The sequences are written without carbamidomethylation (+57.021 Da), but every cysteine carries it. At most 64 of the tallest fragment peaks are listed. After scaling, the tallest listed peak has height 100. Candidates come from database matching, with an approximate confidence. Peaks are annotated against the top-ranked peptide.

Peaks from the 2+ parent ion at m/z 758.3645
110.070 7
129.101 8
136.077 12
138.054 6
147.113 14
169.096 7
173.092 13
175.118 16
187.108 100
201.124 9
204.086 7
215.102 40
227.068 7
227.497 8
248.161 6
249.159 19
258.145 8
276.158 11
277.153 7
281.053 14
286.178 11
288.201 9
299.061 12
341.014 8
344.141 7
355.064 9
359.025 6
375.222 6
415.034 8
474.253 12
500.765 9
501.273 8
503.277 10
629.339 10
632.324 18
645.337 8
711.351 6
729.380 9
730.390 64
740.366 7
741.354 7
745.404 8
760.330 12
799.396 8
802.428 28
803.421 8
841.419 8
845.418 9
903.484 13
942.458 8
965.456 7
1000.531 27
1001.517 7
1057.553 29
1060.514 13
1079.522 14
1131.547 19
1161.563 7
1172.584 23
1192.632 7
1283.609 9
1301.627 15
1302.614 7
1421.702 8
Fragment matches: y1-H2O+ (129.10), y1+ (147.11), a2+ (187.11), b2+ (215.10), y2-H2O+ (258.15), y2+ (276.16), b3+ (344.14), y3+ (375.22), y9++ (500.77), y4+ (503.28), y5+ (632.32), y6+ (745.40), y7+ (802.43), y8+ (903.48), y9+ (1000.53), y10+ (1057.55), y11+ (1172.58), y12-H2O+ (1283.61), y12+ (1301.63)
First choice: DVEDGPTGLEQVEK - 0.99
Modifications: none | Monoisotopic mass: 1514.7100 Da | Precursor mass error: +2.9 ppm | Matched intensity: 45% | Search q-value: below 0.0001 | Protein match: Serpin B5 (SERPINB5, A0A3Q1NF64) | Location: 279-292 | Species: Bos taurus

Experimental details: The sample originates from Bos taurus. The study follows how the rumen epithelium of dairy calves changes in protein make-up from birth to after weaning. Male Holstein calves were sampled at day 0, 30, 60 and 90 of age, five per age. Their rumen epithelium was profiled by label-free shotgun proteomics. Sample conditions: strain: Holstein; material: rumen epithelium. Proteins were cut into peptides with trypsin. MS2 spectra: HCD, acquired on Q Exactive HF.